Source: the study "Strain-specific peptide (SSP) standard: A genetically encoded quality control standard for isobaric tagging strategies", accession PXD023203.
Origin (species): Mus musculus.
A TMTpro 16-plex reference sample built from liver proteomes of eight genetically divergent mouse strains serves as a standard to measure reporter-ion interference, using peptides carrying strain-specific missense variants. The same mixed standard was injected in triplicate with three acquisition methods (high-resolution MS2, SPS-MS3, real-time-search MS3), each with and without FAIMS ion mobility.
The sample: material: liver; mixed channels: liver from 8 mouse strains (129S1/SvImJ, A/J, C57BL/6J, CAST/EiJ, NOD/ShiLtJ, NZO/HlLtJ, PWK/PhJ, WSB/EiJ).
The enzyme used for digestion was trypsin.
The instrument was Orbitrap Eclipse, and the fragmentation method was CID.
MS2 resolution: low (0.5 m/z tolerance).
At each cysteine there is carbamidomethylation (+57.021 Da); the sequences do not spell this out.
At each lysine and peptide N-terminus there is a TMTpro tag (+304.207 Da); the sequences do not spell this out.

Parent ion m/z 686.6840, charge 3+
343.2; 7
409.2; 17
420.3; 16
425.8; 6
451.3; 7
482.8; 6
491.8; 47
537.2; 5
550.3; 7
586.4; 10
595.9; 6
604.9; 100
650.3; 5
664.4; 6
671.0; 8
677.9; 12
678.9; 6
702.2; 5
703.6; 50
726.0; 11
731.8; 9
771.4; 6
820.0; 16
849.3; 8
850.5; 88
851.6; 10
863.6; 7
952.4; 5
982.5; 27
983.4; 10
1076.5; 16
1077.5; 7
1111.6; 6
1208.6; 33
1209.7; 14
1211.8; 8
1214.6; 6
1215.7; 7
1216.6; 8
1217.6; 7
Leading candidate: DPSVFPEPNSFQPHR (0.99)
Mods: only the fixed ones
Formula: C87[13C]7H137N23[15N]2O27
Intensity explained: 76%
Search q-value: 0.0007
Source protein: Sterol 26-hydroxylase, mitochondrial (Cyp27a1, Q9DBG1)
Position in protein: 437-451
Organism: Mus musculus
Observed mass: 2057.030 Da
Annotated peaks:
* 409.2 = y3
* 537.2 = y4
* 982.5 = y8
* 491.8 = y8++
* 1111.6 = y9
* 1208.6 = y10
* 604.9 = y10++
* 820.0 = y14++
* 420.3 = b1
* 703.6 = b4
* 850.5 = b5
* 1076.5 = b7
* 482.8 = y8-H2O++
* 595.9 = y10-H2O++
* 586.4 = b3-H2O
* 851.6 = b5 13C
* 983.4 = y8 13C
* 1077.5 = b7 13C
* 1209.7 = y10 13C